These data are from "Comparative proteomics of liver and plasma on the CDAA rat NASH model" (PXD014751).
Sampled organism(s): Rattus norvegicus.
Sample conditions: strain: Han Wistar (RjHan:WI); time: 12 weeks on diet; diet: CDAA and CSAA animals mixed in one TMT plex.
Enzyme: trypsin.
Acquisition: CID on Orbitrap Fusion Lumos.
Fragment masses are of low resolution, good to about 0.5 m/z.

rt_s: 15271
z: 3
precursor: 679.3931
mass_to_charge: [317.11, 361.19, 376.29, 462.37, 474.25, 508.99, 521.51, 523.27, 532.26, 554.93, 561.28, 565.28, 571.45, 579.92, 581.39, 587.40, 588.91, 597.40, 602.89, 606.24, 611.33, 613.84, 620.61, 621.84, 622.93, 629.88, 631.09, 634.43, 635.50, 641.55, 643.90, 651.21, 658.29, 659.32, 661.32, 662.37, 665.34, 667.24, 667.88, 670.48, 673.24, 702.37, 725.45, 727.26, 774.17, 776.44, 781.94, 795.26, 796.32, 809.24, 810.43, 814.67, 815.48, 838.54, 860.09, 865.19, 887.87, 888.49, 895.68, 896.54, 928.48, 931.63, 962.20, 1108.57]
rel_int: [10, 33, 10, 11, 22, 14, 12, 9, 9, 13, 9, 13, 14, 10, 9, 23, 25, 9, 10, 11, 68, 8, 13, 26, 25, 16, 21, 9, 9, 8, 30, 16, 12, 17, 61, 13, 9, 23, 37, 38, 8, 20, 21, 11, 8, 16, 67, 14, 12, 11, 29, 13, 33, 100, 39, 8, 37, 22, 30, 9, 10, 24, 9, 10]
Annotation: 361.19 -> y3 | 474.25 -> y4 | 587.40 -> y5 | 702.37 -> y6 | 815.48 -> y7 | 928.48 -> y8 | 631.09 -> y11^2+ | 561.28 -> b3 | 776.44 -> b5 | 1108.57 -> b8 | 554.93 -> b8^2+ | 611.33 -> b9^2+ | 667.88 -> b10^2+ | 725.45 -> b11^2+ | 781.94 -> b12^2+ | 838.54 -> b13^2+ | 887.87 -> b14^2+ | 931.63 -> b15^2+
Top hit: [TMT6plex]-AIFSQFGQILDILVSR
Est. probability: 0.99
PTMs: a TMT 6/10/11-plex tag on the N-terminus
Molecular formula: C92[13C]4H155N22[15N]O25
Calculated monoisotopic mass: 2035.1669 Da
Precursor error: -4.6 ppm
Explained intensity: 43%
Bonds covered: 10 of 15
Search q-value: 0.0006
Source protein: U1 small nuclear ribonucleoprotein A (Snrpa, A0A9K3Y6T2)
Location: 32-47
Measured neutral mass: 2035.157 Da
Termini: one end was not made by the enzyme